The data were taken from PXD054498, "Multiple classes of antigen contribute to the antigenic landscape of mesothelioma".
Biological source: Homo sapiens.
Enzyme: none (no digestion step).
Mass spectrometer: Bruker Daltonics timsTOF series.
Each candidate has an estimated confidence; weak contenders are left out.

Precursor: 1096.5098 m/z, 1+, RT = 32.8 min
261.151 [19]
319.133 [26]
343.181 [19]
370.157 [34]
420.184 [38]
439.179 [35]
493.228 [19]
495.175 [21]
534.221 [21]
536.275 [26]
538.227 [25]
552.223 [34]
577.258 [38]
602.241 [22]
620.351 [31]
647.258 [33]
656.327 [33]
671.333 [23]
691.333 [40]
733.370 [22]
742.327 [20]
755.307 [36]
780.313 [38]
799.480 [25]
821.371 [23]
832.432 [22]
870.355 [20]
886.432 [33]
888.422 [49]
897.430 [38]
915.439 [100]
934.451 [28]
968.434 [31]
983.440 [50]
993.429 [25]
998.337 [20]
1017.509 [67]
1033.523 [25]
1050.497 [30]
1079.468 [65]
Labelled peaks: {"319.133": "y2", "420.184": "y3", "755.307": "y6", "870.355": "y7", "983.440": "y8", "915.439": "b8", "897.430": "b8-H2O", "1079.468": "parent-NH3", "370.157": "internal MTH"}
Ranking:
- IIDGFMTHY (near certain)
Chemical formula: C51H73N11O14S
Error: -3.1 ppm
Matched intensity: 31%
Bond coverage: 6 of 8
Taxon: Homo sapiens
Measured neutral mass: 1095.503 Da